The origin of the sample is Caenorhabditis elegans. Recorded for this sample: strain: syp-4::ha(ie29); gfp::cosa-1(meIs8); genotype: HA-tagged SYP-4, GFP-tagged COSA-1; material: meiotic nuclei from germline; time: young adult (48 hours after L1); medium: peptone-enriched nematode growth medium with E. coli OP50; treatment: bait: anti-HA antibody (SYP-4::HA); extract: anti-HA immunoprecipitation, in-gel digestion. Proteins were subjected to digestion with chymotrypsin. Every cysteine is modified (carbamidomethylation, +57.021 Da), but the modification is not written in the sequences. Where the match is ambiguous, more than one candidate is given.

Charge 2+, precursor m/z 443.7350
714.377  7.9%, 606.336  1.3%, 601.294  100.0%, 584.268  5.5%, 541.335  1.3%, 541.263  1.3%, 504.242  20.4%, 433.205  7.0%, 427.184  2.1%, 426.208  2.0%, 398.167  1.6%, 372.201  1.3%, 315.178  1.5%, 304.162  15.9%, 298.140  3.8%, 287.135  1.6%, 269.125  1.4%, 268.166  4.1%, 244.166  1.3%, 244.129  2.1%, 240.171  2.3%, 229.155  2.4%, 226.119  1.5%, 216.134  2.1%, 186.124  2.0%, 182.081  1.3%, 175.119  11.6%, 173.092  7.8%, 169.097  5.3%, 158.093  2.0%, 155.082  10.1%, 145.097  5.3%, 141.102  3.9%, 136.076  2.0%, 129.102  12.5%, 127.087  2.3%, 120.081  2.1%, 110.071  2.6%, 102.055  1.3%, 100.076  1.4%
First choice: ATLPAEER 99%
PTMs: none | Calculated mass: 885.4556 Da | Cleavages seen: 6 of 7 | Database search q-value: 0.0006 | Organism: Caenorhabditis elegans | Residues the ladder does not order: A1-T2
Identified fragments: y1+ +R (175.119), y2+ +E (304.162), y3+ +E (433.205), y4+ +A (504.242), y5+ +P (601.294), y6+ +L (714.377), b2+ +AT (173.092), y1-NH3+ (158.093), y2-NH3+ (287.135), y5-NH3+ (584.268), b2-H2O+ (155.082), b3-H2O+ (268.166), a2+ (145.097), internal PA-CO (141.102), internal PA (169.097), internal PAE (298.140), internal PAEE (427.184), E immonium (102.055)